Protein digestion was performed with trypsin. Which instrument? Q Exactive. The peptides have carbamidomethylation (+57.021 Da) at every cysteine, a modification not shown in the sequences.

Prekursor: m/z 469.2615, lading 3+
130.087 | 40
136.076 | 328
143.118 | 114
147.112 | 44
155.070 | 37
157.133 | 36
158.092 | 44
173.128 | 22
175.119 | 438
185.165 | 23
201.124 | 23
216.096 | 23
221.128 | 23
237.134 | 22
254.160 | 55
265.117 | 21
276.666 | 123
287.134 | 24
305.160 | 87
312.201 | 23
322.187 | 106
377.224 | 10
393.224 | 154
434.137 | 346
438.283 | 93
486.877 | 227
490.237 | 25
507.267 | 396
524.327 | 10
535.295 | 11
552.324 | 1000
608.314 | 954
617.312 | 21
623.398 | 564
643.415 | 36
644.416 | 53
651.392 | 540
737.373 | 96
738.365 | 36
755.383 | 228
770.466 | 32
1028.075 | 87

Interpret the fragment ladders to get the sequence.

The precursor ion (m/z 469.2615, charge 3+) has a neutral mass of 1404.763 Da.

From the C-terminus, the y series, with water plus one proton (19.018) as its origin:
y1 175.119: +156.101 = R
y2 322.187: +147.068 = F
y3 393.224: +71.037 = A
y4 507.267: +114.043 = N
y5 608.314: +101.047 = T
y6 755.383: +147.069 = F
End of the y ladder to MH+: 650.39 = an open gap

b ladder (N-terminus first), start = proton (1.007):
b2 254.160: +253.153 = a gap that may be P + R (this step gives no order)
b4 438.283: +184.123 = a gap that may be A + L/I (this step gives no order)
b5 552.324: +114.041 = N
b6 651.392: +99.068 = V

What the steps support is [253.153 Da][184.123 Da]NVFTNAFR; they leave the rest open.

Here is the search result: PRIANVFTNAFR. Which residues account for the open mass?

Gap 253.153 -> PR (253.154)
Gap 184.123 -> IA (184.121)
Calculated mass 1404.763 Da; observed 1404.763 Da.

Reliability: almost certain, 99%
Explained peaks: y1 at 175.119, y2 at 322.187, y3 at 393.224, y4 at 507.267, y5 at 608.314, y6 at 755.383, b2 at 254.160, b4 at 438.283, b5 at 552.324, b5^2 at 276.666, b6 at 651.392, y1-17 at 158.092, y2-17 at 305.160, y4-17 at 490.237, y6-18 at 737.373, b2-17 at 237.134, b5-17 at 535.295, a5 at 524.327, a6 at 623.398, int(TN) at 216.096, int(TNA) at 287.134